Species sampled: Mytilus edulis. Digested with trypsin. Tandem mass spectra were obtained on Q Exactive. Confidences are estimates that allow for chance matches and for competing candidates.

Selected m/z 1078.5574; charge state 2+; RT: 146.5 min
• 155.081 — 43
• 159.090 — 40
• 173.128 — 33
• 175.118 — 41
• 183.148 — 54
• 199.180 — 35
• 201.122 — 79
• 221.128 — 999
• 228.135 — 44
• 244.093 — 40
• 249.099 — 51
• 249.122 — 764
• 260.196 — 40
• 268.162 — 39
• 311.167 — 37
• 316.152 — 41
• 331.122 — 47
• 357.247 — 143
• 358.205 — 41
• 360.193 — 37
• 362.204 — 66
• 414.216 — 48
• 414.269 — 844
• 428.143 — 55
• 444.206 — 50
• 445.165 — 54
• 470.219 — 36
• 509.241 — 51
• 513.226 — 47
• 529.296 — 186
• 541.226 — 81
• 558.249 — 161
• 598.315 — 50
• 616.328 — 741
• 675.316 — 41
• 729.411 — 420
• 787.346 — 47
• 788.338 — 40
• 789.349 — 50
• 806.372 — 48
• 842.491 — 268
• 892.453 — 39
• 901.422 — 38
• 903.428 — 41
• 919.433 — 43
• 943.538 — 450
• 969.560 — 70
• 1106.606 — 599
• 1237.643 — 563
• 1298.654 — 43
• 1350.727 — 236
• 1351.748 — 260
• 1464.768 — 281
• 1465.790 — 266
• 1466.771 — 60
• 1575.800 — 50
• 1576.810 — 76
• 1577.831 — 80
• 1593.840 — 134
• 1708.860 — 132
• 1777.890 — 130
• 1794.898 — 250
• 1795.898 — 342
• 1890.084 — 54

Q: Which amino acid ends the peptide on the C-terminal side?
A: Lysine, symbol K.

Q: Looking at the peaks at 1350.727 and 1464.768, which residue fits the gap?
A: The observed gap, 114.041, agrees with the residue mass of asparagine (N), 114.043.

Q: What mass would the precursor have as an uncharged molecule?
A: The calculation (m/z − 1.00728) × 2 returns 2155.100 Da.

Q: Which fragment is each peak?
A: 260.196 [y2] | 357.247 [y3] | 414.269 [y4] | 529.296 [y5] | 616.328 [y6] | 729.411 [y7] | 842.491 [y8] | 943.538 [y9] | 1106.606 [y10] | 1237.643 [y11] | 1350.727 [y12] | 1464.768 [y13] | 1794.898 [y16] | 249.122 [b2] | 362.204 [b3] | 806.372 [b7] | 598.315 [y6-H2O] | 1575.800 [y14-NH3] | 221.128 [a2] | 155.081 [int. GP] | 173.128 [int. IS-CO] | 201.122 [int. IS] | 228.135 [int. NL] | 244.093 [int. DQ] | 268.162 [int. GPL] | 331.122 [int. SDQ] | 444.206 [int. ISDQ] | 445.165 [int. SDQN] | 509.241 [int. LMYT] | 1576.810 [y14-NH3 13C] | 1795.898 [y16 13C]

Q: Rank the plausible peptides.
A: TFISDQNLMYTLISDGPLK (90%)

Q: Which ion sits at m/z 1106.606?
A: The peak at m/z 1106.606 is assigned to y10, which represents the last 10 residues (YTLISDGPLK), charge 1+.

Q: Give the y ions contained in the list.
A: y2, y3, y4, y5, y6, y7, y8, y9, y10, y11, y12, y13 and y16.